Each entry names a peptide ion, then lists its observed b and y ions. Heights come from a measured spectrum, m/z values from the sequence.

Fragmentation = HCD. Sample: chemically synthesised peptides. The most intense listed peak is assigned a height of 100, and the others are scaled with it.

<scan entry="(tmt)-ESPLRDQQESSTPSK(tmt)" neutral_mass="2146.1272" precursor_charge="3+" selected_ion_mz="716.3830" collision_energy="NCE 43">
<mz_values>280.684 359.213 376.276 406.745 446.245 463.308 464.258 528.288 543.298 560.361 592.317 656.382 656.838 661.408 700.354 743.870 748.440 794.394 812.483 835.472 851.452 894.968 927.510 964.515 1055.568 1092.573 1312.669</mz_values>
<intensity_values>11 54 53 8 59 35 23 4 3 100 6 27 8 13 4 4 7 2 2 10 2 2 7 4 2 1 1</intensity_values>
<ion>"y_3++" "b_1" "y_1" "b_5++" "b_2" "y_2" "b_6++" "b_7++" "b_3" "y_3" "b_8++" "b_4" "b_9++" "y_4" "b_10++" "b_11++" "y_5" "b_12++" "b_5" "y_6" "y_13++" "y_14++" "b_6" "y_7" "b_7" "y_8" "b_9"</ion>
</scan>

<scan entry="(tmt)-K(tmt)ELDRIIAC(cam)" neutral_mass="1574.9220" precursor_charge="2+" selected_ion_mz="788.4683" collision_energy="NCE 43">
<mz_values>179.048 250.086 363.170 472.794 550.845 587.428 607.387 632.355 663.929 699.448 716.471 747.382 860.466 944.582 989.508 1213.767</mz_values>
<intensity_values>64 36 2 100 52 27 17 99 20 7 21 5 18 38 8 7</intensity_values>
<ion>"y_1" "y_2" "y_3" "b_4++" "b_5++" "b_1" "b_6++" "y_5" "b_7++" "b_8++" "b_2" "y_6" "y_7" "b_4" "y_8" "b_6"</ion>
</scan>

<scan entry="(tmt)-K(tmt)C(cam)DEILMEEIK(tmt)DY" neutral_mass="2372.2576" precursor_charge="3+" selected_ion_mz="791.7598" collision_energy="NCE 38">
<mz_values>182.081 294.218 297.108 431.746 496.268 552.810 609.352 654.366 674.872 739.393 767.450 803.915 860.457 862.486 896.493 991.528 1025.535 1104.612 1156.576 1217.696 1269.660 1348.737 1606.822</mz_values>
<intensity_values>3 4 3 84 100 53 46 22 15 17 17 18 4 13 10 10 14 8 12 4 7 2 1</intensity_values>
<ion>"y_1" "b_1++" "y_2" "b_3++" "b_4++" "b_5++" "b_6++" "y_3" "b_7++" "b_8++" "y_4" "b_9++" "b_10++" "b_3" "y_5" "b_4" "y_6" "b_5" "y_7" "b_6" "y_8" "b_7" "b_9"</ion>
</scan>

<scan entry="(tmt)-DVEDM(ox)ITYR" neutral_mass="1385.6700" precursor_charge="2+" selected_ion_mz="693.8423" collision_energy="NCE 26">
<mz_values>175.119 338.182 345.197 439.230 444.266 573.308 688.335 699.349 814.376 835.370 943.419 948.455 1042.487 1049.502 1212.566</mz_values>
<intensity_values>48 6 32 4 12 18 100 53 10 16 5 15 17 18 8</intensity_values>
<ion>"y_1" "y_2" "b_1" "y_3" "b_2" "b_3" "b_4" "y_5" "y_6" "b_5" "y_7" "b_6" "y_8" "b_7" "b_8"</ion>
</scan>

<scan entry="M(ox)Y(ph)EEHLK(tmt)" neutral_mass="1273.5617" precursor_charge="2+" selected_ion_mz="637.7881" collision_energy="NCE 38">
<mz_values>376.276 378.234 391.072 442.756 489.360 520.115 564.270 626.419 649.158 755.461 786.216 884.504 899.300 1127.534</mz_values>
<intensity_values>100 10 20 12 88 13 25 49 8 18 6 10 2 1</intensity_values>
<ion>"y_1" "y_4++" "b_2" "y_5++" "y_2" "b_3" "y_6++" "y_3" "b_4" "y_4" "b_5" "y_5" "b_6" "y_6"</ion>
</scan>

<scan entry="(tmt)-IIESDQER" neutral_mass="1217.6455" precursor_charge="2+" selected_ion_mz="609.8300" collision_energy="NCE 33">
<mz_values>175.119 304.162 343.254 432.220 456.338 585.381 634.279 672.413 763.322 787.440 876.406 915.498 1044.541</mz_values>
<intensity_values>56 6 45 100 20 26 20 11 15 83 38 16 22</intensity_values>
<ion>"y_1" "y_2" "b_1" "y_3" "b_2" "b_3" "y_5" "b_4" "y_6" "b_5" "y_7" "b_6" "b_7"</ion>
</scan>

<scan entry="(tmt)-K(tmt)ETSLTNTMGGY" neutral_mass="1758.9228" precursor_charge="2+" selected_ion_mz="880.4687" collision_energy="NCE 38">
<mz_values>182.081 239.103 296.124 427.165 559.845 587.428 616.866 667.390 716.471 732.910 761.421 789.932 817.518 904.550 1017.634 1118.682 1232.725 1333.773</mz_values>
<intensity_values>20 10 8 4 49 10 100 44 8 4 8 3 5 13 10 6 10 2</intensity_values>
<ion>"y_1" "y_2" "y_3" "y_4" "b_6++" "b_1" "b_7++" "b_8++" "b_2" "b_9++" "b_10++" "b_11++" "b_3" "b_4" "b_5" "b_6" "b_7" "b_8"</ion>
</scan>

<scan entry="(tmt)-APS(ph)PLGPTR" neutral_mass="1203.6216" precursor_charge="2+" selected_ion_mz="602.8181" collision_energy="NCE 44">
<mz_values>175.119 276.167 301.207 320.692 373.219 398.260 430.241 543.325 640.378</mz_values>
<intensity_values>39 2 100 1 8 6 23 4 40</intensity_values>
<ion>"y_1" "y_2" "b_1" "y_6++" "y_3" "b_2" "y_4" "y_5" "y_6"</ion>
</scan>

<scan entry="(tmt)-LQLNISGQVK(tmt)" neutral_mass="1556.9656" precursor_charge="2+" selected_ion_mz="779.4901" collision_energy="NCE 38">
<mz_values>343.254 376.276 471.313 475.344 584.397 603.403 660.424 698.440 747.456 811.524 860.540 898.556 955.577 974.583 1083.636 1087.667 1182.704 1215.726</mz_values>
<intensity_values>87 97 100 36 37 10 33 72 61 30 20 15 7 25 18 15 9 13</intensity_values>
<ion>"b_1" "y_1" "b_2" "y_2" "b_3" "y_3" "y_4" "b_4" "y_5" "b_5" "y_6" "b_6" "b_7" "y_7" "b_8" "y_8" "b_9" "y_9"</ion>
</scan>